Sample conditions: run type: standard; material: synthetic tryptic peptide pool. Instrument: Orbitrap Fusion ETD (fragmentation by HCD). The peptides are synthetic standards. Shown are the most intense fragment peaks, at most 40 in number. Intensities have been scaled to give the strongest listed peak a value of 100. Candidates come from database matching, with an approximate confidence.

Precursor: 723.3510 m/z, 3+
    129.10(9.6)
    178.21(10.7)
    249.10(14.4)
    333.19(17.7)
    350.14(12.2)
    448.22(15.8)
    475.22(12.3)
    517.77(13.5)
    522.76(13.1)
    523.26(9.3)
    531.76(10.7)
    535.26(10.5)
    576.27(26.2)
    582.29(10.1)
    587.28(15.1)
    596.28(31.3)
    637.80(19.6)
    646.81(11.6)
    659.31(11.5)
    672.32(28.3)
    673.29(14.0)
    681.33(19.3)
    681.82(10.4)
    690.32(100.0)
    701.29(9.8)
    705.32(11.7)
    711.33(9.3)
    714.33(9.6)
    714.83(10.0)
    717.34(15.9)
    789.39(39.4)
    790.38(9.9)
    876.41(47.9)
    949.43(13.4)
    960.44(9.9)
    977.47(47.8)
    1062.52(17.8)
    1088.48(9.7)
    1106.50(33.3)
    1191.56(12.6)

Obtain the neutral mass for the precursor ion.
M = (m/z − 1.00728) × 3 = 2167.031 Da.

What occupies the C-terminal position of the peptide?
Arginine [R].

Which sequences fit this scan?
[-17.0265]-QHTGKPESTLETSVNQDTGR
Reliability: probable, 90%

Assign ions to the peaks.
y6: 690.32
y8: 876.41
y9: 977.47
y7: 789.39
y10: 1106.50
b11++: 596.28
y6-H2O: 672.32
y5: 576.27
b12-H2O++: 637.80
b13-H2O++: 681.33
b10: 1062.52
y3: 333.19
precursor-H2O+++: 717.34
y4: 448.22
b11-H2O++: 587.28
b2: 249.10
y6-NH3: 673.29
b9: 949.43
b10-H2O++: 522.76
b11: 1191.56
b9++: 475.22
b3: 350.14
b12++: 646.81
b10++: 531.76
b5: 535.26
b13-NH3++: 681.82
y7 isotope: 790.38
y10-H2O: 1088.48
b10-NH3++: 523.26

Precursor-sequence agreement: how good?
With a calculated m/z of 723.3453, the error comes to +7.8 ppm.

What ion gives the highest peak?
The signal at m/z 690.32 is annotated y6: the last 6 residues (NQDTGR), charge 1+.

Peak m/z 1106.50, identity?
The peak at m/z 1106.50 is y10: the last 10 residues (ETSVNQDTGR), charge 1+.

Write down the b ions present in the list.
b2, b3, b5, b9, b10, b11 and b12.